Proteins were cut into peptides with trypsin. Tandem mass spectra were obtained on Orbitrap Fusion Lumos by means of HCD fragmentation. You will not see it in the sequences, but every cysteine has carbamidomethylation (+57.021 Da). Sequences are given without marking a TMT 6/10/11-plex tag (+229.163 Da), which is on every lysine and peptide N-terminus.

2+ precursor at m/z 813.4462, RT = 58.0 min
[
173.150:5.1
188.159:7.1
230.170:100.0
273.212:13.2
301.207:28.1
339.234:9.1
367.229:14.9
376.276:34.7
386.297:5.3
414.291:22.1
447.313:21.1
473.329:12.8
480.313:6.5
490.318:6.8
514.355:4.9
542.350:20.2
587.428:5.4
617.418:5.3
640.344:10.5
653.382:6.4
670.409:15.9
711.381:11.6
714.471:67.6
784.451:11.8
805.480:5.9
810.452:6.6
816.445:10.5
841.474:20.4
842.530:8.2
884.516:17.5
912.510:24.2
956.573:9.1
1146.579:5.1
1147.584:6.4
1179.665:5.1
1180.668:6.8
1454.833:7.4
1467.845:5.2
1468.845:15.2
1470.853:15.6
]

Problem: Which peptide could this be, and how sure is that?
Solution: HLCAVYYNK (confidence 99%)

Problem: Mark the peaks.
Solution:
y1: 376.276
y2: 490.318
y3: 653.382
y4: 816.445
y7: 1146.579
b1: 367.229
b2: 480.313
b3: 640.344
b4: 711.381
b5: 810.452
a1: 339.234
tag ion: 230.170
y7 iso1: 1147.584

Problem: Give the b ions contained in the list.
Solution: b1, b2, b3, b4 and b5.